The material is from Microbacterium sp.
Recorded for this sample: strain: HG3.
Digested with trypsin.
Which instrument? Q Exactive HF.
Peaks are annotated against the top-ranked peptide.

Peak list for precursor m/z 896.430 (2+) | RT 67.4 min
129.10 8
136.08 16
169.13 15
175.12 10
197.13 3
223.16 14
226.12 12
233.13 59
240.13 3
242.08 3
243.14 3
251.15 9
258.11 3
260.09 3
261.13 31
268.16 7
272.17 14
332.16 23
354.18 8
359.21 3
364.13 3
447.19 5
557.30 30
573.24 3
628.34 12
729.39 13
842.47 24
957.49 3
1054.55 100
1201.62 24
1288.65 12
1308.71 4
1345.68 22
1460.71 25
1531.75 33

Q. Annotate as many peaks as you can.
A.
mz,ion
175.12,y1 +R
272.17,y2 +P
359.21,y3 +S
557.30,y5 +PT
628.34,y6 +A
729.39,y7 +T
842.47,y8 +L
957.49,y9 +D
1054.55,y10 +P
1201.62,y11 +F
1288.65,y12 +S
1345.68,y13 +G
1460.71,y14 +D
1531.75,y15 +A
261.13,b2 +M(ox)I
332.16,b3 +A
447.19,b4 +D
197.13,b2-CH4SO
268.16,b3-CH4SO
573.24,b6-H2O
233.13,a2
242.08,internal DGS-H2O
260.09,internal DGS

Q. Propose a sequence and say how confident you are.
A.
1) M(ox)IADGSFPDLTAPTSPR | secure

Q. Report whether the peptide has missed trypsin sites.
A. There are none.

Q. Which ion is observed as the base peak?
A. m/z: 1054.55 | Ion: y10 | Description: the last 10 residues (PDLTAPTSPR), charge 1+

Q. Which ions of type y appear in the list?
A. y1, y2, y3, y5, y6, y7, y8, y9, y10, y11, y12, y13, y14 and y15.